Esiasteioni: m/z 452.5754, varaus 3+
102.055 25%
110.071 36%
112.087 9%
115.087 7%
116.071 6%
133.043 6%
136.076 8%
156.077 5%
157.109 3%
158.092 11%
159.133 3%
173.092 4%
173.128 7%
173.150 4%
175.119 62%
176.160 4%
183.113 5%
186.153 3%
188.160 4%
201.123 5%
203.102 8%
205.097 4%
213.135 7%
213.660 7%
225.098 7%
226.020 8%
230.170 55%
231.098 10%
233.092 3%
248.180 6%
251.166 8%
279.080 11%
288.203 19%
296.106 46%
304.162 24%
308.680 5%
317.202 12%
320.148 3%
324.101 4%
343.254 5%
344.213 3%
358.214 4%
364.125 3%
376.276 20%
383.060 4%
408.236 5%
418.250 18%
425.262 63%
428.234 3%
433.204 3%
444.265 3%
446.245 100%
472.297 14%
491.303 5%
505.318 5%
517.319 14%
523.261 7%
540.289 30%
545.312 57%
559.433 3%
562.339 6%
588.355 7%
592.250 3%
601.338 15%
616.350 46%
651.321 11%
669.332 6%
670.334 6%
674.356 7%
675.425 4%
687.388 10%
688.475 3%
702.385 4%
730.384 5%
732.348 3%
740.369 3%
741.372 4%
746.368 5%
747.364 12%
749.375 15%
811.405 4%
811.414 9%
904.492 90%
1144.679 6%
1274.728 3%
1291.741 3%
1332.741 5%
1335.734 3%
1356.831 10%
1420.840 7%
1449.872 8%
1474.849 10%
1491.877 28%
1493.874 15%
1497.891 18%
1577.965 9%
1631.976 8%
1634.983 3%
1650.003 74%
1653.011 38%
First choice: (+229.16)-SEVAAEN(+0.98)HLR
Chance of being right: 0.99
Monoisotopic mass: 1354.7044 Da | Error: -0.0 ppm | Matched intensity: 48% | Cleavages seen: 9 of 9 | Protein match: Protein disulfide-isomerase A5 (PDIA5, Q14554) | Protein positions: 56-65
Ion assignments: 102.055 (imm E), 110.071 (imm H), 112.087 (imm R-NH3), 157.109 (y1-H2O), 158.092 (y1-NH3), 175.119 (y1), 213.135 (y3++), 230.170 (whole tag), 288.203 (y2), 304.162 (y8+++), 317.202 (b1), 408.236 (y3-NH3), 418.250 (a2), 425.262 (y3), 428.234 (b2-H2O), 446.245 (b2), 517.319 (a3), 523.261 (y4-NH3), 540.289 (y4), 545.312 (b3), 588.355 (a4), 616.350 (b4), 651.321 (y5-H2O), 669.332 (y5), 687.388 (b5), 740.369 (y6), 811.405 (y7)

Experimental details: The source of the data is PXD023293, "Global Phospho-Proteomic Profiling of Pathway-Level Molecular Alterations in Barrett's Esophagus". The sample was obtained from Homo sapiens. Sample conditions: material: esophageal biopsy; multiplexed: Barrett's esophagus, paired adjacent normal and non-Barrett's control biopsies. The peptides result from digestion with trypsin. Mass spectrometer: Q Exactive HF-X. Peaks come from MaxQuant's processed lists, in which most multiply charged fragments are given as 1+.